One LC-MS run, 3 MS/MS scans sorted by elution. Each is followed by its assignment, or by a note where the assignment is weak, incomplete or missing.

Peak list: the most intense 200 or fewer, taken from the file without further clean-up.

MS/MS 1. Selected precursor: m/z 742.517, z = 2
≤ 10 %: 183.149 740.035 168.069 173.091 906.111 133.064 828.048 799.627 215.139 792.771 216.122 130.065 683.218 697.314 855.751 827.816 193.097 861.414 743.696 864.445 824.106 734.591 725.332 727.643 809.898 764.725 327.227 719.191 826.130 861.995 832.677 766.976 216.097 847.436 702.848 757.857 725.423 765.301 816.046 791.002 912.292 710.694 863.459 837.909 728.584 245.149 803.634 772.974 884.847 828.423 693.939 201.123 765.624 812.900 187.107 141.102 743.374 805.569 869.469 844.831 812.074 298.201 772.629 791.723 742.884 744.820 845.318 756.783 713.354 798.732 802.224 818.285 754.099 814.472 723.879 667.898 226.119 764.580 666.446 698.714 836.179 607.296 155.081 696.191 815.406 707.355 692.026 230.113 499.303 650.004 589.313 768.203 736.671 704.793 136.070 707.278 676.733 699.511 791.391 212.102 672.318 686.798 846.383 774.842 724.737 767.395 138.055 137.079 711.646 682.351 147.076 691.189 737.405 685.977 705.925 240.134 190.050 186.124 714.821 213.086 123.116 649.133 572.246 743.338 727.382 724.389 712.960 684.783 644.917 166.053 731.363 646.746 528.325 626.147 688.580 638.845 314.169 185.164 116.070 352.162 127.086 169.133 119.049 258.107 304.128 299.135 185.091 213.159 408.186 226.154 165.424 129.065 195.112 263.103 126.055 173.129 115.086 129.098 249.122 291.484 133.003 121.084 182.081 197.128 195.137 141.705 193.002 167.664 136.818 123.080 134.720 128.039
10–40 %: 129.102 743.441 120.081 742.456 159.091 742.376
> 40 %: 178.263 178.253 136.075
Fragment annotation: no ion series assigned
Best hit: unknown

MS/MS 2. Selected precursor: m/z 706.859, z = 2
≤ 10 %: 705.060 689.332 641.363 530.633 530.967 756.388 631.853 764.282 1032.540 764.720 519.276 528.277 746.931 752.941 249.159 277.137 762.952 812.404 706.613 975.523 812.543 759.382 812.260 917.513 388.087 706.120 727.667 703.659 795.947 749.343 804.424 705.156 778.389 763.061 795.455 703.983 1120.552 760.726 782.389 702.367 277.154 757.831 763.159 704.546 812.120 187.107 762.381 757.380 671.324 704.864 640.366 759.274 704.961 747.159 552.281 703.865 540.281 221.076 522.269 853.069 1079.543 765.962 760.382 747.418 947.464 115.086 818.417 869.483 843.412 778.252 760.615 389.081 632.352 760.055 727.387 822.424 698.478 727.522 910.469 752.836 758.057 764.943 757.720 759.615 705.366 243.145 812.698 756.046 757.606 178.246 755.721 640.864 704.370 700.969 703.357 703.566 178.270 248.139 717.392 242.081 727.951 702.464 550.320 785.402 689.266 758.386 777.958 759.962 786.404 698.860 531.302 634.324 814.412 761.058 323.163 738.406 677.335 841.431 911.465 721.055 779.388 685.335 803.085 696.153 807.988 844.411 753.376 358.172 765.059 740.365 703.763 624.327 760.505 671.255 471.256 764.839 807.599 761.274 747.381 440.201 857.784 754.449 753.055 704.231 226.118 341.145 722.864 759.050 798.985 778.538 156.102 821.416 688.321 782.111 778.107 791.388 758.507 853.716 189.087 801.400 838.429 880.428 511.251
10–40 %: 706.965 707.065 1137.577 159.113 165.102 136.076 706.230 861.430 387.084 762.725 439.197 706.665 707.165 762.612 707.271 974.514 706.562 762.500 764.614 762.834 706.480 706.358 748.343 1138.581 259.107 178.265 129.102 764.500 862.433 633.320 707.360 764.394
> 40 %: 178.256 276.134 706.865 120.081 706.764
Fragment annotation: 221.08 (y2), 519.28 (y5), 633.32 (y6), 748.34 (y7), 861.43 (y8), 974.51 (y9), 1137.58 (y10), 276.13 (b2), 439.20 (b3), 552.28 (b4), 1079.54 (b9), 540.28 (b9++), 843.41 (y8-H2O), 1120.55 (y10-NH3), 259.11 (b2-NH3), 762.38 (b6-H2O), 248.14 (a2), 358.17 (DNK internal), 471.26 (IDNK internal), 120.08 (imm(F)), 136.08 (imm(Y)), 277.14 (b2 isotope), 440.20 (b3 isotope), 634.32 (y6 isotope), 749.34 (y7 isotope), 844.41 (y8-H2O isotope), 862.43 (y8 isotope), 975.52 (y9 isotope), 1138.58 (y10 isotope)
Best hit: FQYIIDNKGIDS
ID confidence: secure
Next best: none found

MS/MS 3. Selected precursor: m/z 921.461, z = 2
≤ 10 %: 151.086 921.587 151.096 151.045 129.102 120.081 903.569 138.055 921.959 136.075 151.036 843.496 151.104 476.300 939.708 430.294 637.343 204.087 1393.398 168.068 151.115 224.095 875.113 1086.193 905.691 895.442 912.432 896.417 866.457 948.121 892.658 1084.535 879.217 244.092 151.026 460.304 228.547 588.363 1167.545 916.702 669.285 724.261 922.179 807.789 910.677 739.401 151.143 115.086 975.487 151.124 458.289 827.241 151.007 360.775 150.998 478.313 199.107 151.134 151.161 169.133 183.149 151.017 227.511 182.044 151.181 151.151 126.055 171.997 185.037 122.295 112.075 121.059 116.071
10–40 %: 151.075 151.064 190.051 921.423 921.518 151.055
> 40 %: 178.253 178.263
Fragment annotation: no ion series assigned
Best hit: none found

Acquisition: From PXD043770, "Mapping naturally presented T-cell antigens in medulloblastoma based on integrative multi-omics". Sample source (organism): Homo sapiens. Sample details: material: brain tumor tissue; clinical group: medulloblastoma; extract: HLA class II immunoprecipitation (Tü39 and L243). Proteolytic digestion was not part of the sample preparation. Acquisition: HCD on Orbitrap Fusion Lumos.